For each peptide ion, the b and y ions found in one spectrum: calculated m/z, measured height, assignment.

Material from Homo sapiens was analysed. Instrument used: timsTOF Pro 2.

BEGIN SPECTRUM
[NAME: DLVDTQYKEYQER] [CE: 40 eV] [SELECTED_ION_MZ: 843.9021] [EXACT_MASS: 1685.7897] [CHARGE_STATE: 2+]
Ion m/z	INTENSITY	annotation
229.118	1000	b2
595.283	975	y4
672.320	148	b6
724.326	247	y5
1015.484	556	y7
1092.521	580	b9
1143.543	284	y8
1244.591	136	y9
END SPECTRUM

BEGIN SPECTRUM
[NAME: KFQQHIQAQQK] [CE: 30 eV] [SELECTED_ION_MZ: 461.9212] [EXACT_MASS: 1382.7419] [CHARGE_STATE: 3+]
Ion m/z	INTENSITY	annotation
404.229	892	b3
455.748	461	b7^2+
474.267	1000	y4
602.326	169	y5
669.347	338	b5
782.431	954	b6
852.469	523	y7
END SPECTRUM

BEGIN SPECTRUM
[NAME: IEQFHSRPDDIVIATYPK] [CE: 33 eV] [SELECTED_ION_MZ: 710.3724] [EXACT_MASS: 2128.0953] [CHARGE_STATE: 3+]
Ion m/z	INTENSITY	annotation
243.134	80	b2
244.166	488	y2
371.193	392	b3
407.229	320	y3
449.730	336	b7^2+
508.277	336	y4
518.261	184	b4
555.770	280	b9^2+
579.314	216	y5
613.283	984	b10^2+
655.320	288	b5
669.826	488	b11^2+
692.398	512	y6
719.360	1000	b12^2+
737.899	584	y13^2+
742.352	160	b6
775.902	176	b13^2+
791.466	768	y7
806.428	480	y14^2+
811.420	184	b14^2+
861.944	448	b15^2+
879.962	584	y15^2+
898.453	248	b7
943.992	80	y16^2+
992.002	296	b17^2+
1008.513	96	y17^2+
1019.577	80	y9
1225.560	408	b10
1231.657	200	y11
1338.644	192	b11
1437.712	88	b12
END SPECTRUM

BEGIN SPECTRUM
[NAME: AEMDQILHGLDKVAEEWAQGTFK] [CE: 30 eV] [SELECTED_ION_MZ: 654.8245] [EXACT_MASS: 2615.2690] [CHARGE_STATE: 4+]
Ion m/z	INTENSITY	annotation
452.250	259	y4
580.309	185	y5
651.346	519	y6
837.425	648	y7
908.455	1000	y16^2+
1095.510	519	y9
END SPECTRUM